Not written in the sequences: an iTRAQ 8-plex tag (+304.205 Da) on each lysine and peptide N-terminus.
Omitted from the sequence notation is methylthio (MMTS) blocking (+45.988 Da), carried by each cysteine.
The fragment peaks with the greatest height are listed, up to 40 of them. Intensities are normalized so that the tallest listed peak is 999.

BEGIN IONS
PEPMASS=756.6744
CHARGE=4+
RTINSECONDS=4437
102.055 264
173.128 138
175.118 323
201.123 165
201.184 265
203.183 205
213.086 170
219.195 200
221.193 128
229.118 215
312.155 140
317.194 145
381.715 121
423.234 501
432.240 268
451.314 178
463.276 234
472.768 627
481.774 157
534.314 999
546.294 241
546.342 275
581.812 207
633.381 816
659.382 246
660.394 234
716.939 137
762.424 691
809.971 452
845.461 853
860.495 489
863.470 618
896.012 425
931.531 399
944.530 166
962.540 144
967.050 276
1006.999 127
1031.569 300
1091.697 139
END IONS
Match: SAAVETVEAAATGELLDKSVNAIR
Estimated probability: 0.99
Not ruled out: none found
Modifications: only the fixed ones; Calculated mass: 3022.6760 Da; Share of listed intensity explained: 70%; Bond coverage: 16 of 23; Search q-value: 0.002; Species: Triticum aestivum; Specificity: one end was not made by the enzyme; Order not shown by the fragments: S1-A2, G13-E14, L16-D17, S19-I23
Ion assignments: 175.12: y1, 659.38: y6, 546.34: y7 2+, 660.39: y9 2+, 716.94: y10 2+, 809.97: y12 2+, 860.50: y13 2+, 896.01: y14 2+, 931.53: y15 2+, 967.05: y16 2+, 1031.57: y17 2+, 463.28: b2, 534.31: b3, 633.38: b4, 762.42: b5, 863.47: b6, 962.54: b7, 845.46: b6-H2O, 944.53: b7-H2O, 173.13: internal TV-CO, 201.12: internal TV, 229.12: internal VE, 102.06: immonium E

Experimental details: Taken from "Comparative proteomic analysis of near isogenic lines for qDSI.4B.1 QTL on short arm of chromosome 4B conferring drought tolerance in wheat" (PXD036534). Material from Triticum aestivum was analysed. Sample details: strain: near-isogenic line pair qDSI.4B.1-8; material: flag leaf; time: 7 days after anthesis; fraction: 8. The digest was prepared with trypsin. Measurements were performed with Q Exactive HF as the instrument.